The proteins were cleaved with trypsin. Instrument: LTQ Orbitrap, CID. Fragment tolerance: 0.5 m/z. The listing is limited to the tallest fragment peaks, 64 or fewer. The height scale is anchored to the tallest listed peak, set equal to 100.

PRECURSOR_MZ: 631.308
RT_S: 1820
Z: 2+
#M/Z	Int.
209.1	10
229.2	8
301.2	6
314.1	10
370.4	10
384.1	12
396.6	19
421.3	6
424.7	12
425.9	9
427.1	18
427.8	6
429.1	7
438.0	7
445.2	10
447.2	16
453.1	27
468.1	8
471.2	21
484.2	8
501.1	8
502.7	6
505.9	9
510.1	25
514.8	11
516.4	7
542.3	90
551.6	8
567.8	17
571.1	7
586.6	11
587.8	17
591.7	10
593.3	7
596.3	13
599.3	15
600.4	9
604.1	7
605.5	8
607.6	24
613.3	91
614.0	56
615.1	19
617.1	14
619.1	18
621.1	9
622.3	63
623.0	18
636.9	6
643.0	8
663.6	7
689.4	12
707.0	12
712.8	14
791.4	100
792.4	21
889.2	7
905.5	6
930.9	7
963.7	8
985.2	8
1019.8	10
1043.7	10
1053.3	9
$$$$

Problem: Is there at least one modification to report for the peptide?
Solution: No, there is none to report.

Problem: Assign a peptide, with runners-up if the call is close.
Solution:
  EIGGNPSPYTAR (confidence 98%)

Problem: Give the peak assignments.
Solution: 229.2 = y2-NH3; 453.1 = b5-H2O; 471.2 = b5; 510.1 = y4; 622.3 = precursor-H2O++; 791.4 = y7; 792.4 = y7 isotope; 905.5 = y8

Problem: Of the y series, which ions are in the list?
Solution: y4, y7 and y8.

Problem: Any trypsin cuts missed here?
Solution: Missed sites: 0.